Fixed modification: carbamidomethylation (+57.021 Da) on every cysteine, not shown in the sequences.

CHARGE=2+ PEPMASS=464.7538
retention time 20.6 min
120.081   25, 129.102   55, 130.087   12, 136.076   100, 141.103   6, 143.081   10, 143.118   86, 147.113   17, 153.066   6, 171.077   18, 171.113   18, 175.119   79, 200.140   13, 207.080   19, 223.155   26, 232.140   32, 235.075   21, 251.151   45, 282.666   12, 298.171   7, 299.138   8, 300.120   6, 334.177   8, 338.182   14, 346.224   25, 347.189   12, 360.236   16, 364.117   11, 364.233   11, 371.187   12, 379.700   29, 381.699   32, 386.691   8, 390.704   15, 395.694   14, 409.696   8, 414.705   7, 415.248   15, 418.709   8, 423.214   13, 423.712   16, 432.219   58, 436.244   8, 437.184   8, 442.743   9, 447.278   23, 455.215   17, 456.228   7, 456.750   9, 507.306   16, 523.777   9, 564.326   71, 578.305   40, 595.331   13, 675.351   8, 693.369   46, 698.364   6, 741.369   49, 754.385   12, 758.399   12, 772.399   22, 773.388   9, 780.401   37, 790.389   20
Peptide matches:
1. VAYRTYR, fair
Fragment ions:
120.081   25 ?, 129.102   55 ?, 130.087   12 ?, 136.076   100 Imm-Y, 141.103   6 ?, 143.081   10 ?, 143.118   86 a2, 147.113   17 ?, 153.066   6 ?, 171.077   18 ?, 171.113   18 b2, 175.119   79 y1, 200.140   13 ?, 207.080   19 ?, 223.155   26 ?, 232.140   32 ?, 235.075   21 ?, 251.151   45 ?, 282.666   12 ?, 298.171   7 y4++, 299.138   8 ?, 300.120   6 ?, 334.177   8 b3, 338.182   14 y2, 346.224   25 ?, 347.189   12 ?, 360.236   16 ?, 364.117   11 ?, 364.233   11 ?, 371.187   12 y5-NH3++, 379.700   29 y5++, 381.699   32 ?, 386.691   8 ?, 390.704   15 ?, 395.694   14 ?, 409.696   8 ?, 414.705   7 ?, 415.248   15 ?, 418.709   8 ?, 423.214   13 ?, 423.712   16 ?, 432.219   58 ?, 436.244   8 ?, 437.184   8 ?, 442.743   9 ?, 447.278   23 ?, 455.215   17 ?, 456.228   7 ?, 456.750   9 ?, 507.306   16 ?, 523.777   9 ?, 564.326   71 ?, 578.305   40 y4-NH3, 595.331   13 y4, 675.351   8 ?, 693.369   46 ?, 698.364   6 ?, 741.369   49 y5-NH3, 754.385   12 b6, 758.399   12 y5, 772.399   22 ?, 773.388   9 ?, 780.401   37 ?, 790.389   20 ?

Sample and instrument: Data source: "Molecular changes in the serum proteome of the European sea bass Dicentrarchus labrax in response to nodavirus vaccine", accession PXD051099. Organism: Dicentrarchus labrax. Serum proteins run briefly into SDS-PAGE, excised as a single band, trypsin digested; peptides separated by reverse-phase nanoLC (Vanquish Neo) and analysed label-free on an Orbitrap Exploris 480. The digestion used trypsin. The data come from Orbitrap Exploris 480.